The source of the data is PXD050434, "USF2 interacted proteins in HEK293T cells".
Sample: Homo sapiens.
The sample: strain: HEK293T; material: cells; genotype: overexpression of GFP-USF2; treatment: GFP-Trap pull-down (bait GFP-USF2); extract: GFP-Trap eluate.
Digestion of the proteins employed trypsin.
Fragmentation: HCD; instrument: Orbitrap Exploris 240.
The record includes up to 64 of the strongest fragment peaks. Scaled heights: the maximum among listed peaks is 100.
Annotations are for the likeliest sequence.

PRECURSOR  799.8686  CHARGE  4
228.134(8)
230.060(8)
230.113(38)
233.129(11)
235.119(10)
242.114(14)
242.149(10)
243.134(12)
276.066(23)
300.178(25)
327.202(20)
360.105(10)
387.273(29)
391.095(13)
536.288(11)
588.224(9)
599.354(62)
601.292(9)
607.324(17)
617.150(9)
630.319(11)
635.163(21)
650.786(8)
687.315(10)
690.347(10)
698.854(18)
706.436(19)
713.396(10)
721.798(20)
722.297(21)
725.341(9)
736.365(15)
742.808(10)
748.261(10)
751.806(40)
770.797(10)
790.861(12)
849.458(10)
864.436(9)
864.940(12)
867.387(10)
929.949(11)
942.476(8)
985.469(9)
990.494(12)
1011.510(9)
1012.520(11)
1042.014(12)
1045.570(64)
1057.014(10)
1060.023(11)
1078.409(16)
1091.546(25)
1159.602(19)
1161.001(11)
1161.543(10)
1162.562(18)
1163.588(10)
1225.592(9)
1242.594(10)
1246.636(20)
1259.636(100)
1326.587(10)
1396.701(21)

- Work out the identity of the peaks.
  230.113 is ATG internal, 235.119 is HP internal, 276.066 is b2, 300.178 is y5²⁺, 360.105 is DDE internal, 387.273 is y3, 391.095 is b3, 588.224 is b10²⁺, 599.354 is y5, 617.150 is b5-H2O, 630.319 is y12²⁺, 635.163 is b5, 690.347 is y13-NH3²⁺, 698.854 is y13²⁺, 713.396 is y6, 770.797 is b13²⁺, 864.436 is y16²⁺, 864.940 is y16²⁺ iso1, 929.949 is y17²⁺, 990.494 is y9, 1011.510 is y18²⁺, 1060.023 is y19²⁺, 1078.409 is b9, 1091.546 is y10, 1161.001 is b21²⁺, 1162.562 is y11, 1242.594 is y12-NH3, 1259.636 is y12, 1396.701 is y13

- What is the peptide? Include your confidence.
    C[Carbamidomethyl]DDEDIKDSPYMAFIHPATGGYNPDLVR, 99%

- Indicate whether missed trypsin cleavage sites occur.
  n = 1; after K7.

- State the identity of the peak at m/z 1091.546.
  Peak m/z 1091.546 -> y10: the last 10 residues (TGGYNPDLVR), charge 1+.

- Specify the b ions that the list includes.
  b2, b3, b5, b9, b10, b13 and b21.